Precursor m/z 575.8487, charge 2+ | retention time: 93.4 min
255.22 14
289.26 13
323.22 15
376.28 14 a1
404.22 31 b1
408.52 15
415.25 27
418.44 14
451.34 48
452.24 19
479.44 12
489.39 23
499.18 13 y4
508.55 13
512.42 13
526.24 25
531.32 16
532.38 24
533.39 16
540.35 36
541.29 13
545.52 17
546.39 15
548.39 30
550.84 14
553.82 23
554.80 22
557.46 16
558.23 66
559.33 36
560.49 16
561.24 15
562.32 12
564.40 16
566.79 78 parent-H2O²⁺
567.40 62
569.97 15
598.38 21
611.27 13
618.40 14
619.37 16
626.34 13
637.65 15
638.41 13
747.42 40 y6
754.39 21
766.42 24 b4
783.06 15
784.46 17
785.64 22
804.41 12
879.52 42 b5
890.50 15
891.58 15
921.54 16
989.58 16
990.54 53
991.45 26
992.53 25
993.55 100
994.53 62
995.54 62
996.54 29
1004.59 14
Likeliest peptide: [+304.2071]-VTFNIPR, high, 98%
Error: -0.2 ppm
Backbone bonds with an ion: 4 of 6
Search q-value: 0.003
Protein match: Nuclear receptor coactivator 6 (NCOA6, Q14686)
Organism: Homo sapiens
Precursor neutral mass: 1149.683 Da
Order taken from the database: T2-F3, P6-R7

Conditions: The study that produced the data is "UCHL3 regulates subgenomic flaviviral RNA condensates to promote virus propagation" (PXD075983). Sample origin: Homo sapiens. Experimental condition: strain: HEK293; material: streptavidin pulldown of cell lysate; extract: biotinylated proteins (BASU proximity labelling, streptavidin enrichment); mixed conditions: ZIKV sfRNA-BoxB or control RNA motif, Zika virus or mock infection. Enzyme: trypsin. Data were collected with CID fragmentation on Q Exactive HF. Low-resolution MS/MS; allow 0.5 m/z on fragment masses.